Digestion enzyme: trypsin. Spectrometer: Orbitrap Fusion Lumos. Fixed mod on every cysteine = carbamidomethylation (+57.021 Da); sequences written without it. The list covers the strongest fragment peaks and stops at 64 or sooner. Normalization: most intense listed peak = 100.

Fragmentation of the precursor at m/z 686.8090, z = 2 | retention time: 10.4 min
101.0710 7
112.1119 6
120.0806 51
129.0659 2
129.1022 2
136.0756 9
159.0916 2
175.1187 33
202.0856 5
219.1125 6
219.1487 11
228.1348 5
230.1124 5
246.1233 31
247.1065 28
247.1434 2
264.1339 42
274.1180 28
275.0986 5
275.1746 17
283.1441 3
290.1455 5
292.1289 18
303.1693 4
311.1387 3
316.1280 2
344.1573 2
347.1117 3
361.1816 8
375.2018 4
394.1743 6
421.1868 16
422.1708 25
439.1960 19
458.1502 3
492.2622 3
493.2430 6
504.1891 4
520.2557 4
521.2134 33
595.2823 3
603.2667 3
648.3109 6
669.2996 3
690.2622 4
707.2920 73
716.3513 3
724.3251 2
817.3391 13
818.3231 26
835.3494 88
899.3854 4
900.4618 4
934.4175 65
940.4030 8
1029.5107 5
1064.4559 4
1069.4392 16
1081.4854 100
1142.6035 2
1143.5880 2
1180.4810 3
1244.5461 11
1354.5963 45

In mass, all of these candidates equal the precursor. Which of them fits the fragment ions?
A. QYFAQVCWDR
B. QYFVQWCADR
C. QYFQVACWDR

Best fit: B
Matched b and y fragment ions: 7 for A, 11 for B and 8 for C.

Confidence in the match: 0.99
Peak labels:
- a1, 101.0710
- Imm-F, 120.0806
- Imm-Y, 136.0756
- Imm-W, 159.0916
- y1, 175.1187
- int. FV-CO, 219.1487
- int. VQ, 228.1348
- int. FV, 247.1434
- a2, 264.1339
- b2-H2O, 274.1180
- b2-NH3, 275.0986
- int. YF-CO, 283.1441
- y2, 290.1455
- b2, 292.1289
- int. YF, 311.1387
- y3-NH3, 344.1573
- y3, 361.1816
- int. FVQ, 375.2018
- b3-H2O, 421.1868
- b3-NH3, 422.1708
- b3, 439.1960
- y4-NH3, 504.1891
- b4-H2O, 520.2557
- y4, 521.2134
- b5-H2O, 648.3109
- y5-NH3, 690.2622
- y5, 707.2920
- y6-H2O, 817.3391
- y6-NH3, 818.3231
- y6, 835.3494
- y7, 934.4175
- y8-NH3, 1064.4559
- y8, 1081.4854
- b9-H2O, 1180.4810
- y9, 1244.5461